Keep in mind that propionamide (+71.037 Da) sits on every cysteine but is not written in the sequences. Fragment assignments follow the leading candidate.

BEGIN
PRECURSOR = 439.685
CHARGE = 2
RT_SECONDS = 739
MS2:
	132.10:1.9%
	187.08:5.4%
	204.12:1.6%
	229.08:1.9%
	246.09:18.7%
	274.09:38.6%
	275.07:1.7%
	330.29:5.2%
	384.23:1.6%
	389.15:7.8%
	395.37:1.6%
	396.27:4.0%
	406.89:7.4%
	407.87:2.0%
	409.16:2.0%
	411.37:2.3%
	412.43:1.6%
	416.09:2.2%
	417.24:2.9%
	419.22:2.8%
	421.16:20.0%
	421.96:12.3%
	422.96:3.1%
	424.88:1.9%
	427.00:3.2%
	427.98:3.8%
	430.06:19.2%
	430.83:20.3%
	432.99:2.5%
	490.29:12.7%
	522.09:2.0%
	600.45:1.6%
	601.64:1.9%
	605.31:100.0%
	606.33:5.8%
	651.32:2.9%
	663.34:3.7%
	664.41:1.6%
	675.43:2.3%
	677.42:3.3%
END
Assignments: 204.12 -> y2, 490.29 -> y5, 605.31 -> y6, 396.27 -> y7(2+), 274.09 -> b2, 389.15 -> b3, 187.08 -> y2-17, 246.09 -> a2, 430.83 -> precursor-18(2+), 606.33 -> y6 iso1
Candidates: {"SWDGNDGK": "99%"}
Chemical formula: C36H51N11O15 | Cleavages seen: 4 of 7 | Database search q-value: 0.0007 | Neutral mass: 877.355 Da

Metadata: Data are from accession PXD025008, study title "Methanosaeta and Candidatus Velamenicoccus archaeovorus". Experimental condition: run type: fraction series; organism: Methanosaeta and Candidatus Velamenicoccus archaeovorus (enrichment culture); material: cells; medium: methanogenic medium with limonene as carbon source; fraction: gel slice 10. Digestion of the proteins employed trypsin. Recorded with CID fragmentation (instrument: LTQ Orbitrap Velos). Fragment tolerance: 0.5 m/z.